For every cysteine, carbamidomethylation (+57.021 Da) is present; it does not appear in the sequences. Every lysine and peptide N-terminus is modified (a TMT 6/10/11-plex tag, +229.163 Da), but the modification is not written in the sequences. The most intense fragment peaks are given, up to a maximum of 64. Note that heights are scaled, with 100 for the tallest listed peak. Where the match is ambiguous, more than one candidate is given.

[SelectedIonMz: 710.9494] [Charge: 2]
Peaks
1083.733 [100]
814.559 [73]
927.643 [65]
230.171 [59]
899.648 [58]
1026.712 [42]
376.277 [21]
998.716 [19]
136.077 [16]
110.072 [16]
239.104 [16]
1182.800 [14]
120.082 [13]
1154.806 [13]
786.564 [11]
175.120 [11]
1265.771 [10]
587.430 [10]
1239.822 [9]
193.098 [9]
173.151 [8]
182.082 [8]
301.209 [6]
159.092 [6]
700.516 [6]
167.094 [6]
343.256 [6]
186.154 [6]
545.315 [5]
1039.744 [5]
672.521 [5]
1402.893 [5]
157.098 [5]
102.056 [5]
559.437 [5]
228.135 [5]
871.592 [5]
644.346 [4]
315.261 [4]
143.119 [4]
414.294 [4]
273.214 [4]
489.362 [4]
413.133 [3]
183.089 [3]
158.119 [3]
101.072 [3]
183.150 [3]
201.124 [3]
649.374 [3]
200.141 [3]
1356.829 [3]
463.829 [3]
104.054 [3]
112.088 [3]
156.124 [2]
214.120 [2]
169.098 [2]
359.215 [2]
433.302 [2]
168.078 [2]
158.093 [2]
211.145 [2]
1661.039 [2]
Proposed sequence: KLNLVGVGY 99%
Modifications: only the fixed ones | Molecular formula: C61[13C]8H115N13[15N]2O16 | Share of listed intensity explained: 71% | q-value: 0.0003 | Protein: Large ribosomal subunit protein uL6 (rplF, Q0K634) | Organism: Cupriavidus necator | Residues the ladder does not order: none
Fragment matches: {"182.082": "y1", "239.104": "y2", "587.430": "b1", "700.516": "b2", "814.559": "b3", "927.643": "b4", "1026.712": "b5", "1083.733": "b6", "1182.800": "b7", "1239.822": "b8", "559.437": "a1", "672.521": "a2", "786.564": "a3", "899.648": "a4", "998.716": "a5", "1154.806": "a7", "157.098": "internal-VG", "200.141": "internal-LN-CO", "214.120": "internal-GVG", "228.135": "internal-LN", "136.077": "Imm-Y", "230.171": "cleaved tag"}

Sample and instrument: The sample analysed here came from Cupriavidus necator H16. Recorded for this sample: strain: H16; material: cells. Protease used: trypsin. Analysis was carried out on Q Exactive. Fragment peaks have been charge-reduced to 1+ wherever their charge could be determined.